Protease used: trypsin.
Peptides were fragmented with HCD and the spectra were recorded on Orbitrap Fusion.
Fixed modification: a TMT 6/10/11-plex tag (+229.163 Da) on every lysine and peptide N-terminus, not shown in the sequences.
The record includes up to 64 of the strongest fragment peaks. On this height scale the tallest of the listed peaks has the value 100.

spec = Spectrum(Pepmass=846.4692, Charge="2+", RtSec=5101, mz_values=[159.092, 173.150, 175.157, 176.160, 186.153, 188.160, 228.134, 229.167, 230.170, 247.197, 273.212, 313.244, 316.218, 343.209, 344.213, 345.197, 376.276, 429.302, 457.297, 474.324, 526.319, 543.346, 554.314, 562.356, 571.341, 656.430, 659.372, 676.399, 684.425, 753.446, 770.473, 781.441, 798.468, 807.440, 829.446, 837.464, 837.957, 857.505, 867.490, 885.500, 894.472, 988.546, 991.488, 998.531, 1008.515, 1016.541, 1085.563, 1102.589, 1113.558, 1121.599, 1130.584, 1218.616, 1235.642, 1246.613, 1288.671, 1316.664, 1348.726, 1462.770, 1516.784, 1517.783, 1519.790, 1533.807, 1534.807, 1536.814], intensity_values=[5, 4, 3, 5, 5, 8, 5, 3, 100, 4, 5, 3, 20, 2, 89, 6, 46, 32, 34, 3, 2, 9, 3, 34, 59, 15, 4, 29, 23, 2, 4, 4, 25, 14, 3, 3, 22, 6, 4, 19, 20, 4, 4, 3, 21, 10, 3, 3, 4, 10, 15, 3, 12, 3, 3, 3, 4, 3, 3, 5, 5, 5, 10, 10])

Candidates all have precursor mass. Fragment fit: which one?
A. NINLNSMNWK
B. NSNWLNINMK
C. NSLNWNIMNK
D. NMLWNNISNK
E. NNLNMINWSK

A, NINLNSMNWK. Number of matched b and y ions: 18 for A, 4 for B, 4 for C, 4 for D and 6 for E.

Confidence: confident
Labelled peaks: 230.170: tag ion, 344.213: b(1), 571.341: b(3), 376.276: y(1), 562.356: y(2), 457.297: b(2), 429.302: a(2), 676.399: y(3), 798.468: b(5), 684.425: b(4), 837.957: precursor-NH3²⁺, 1008.515: y(6), 894.472: y(5), 316.218: a(1), 885.500: b(6), 1130.584: b(8), 656.430: a(4), 807.440: y(4), 1235.642: y(8), 1016.541: b(7), 1121.599: y(7), 543.346: a(3), 857.505: a(6), 228.134: IN internal, 159.092: immonium W, 770.473: a(5), 991.488: y(6)-NH3, 988.546: a(7), 1113.558: b(8)-NH3, 659.372: y(3)-NH3, 867.490: b(6)-H2O, 1348.726: y(9), 781.441: b(5)-NH3, 1218.616: y(8)-NH3, 1316.664: b(9), 837.464: precursor-H2O²⁺, 998.531: b(7)-H2O, 1102.589: a(8), 554.314: b(3)-NH3, 1288.671: a(9)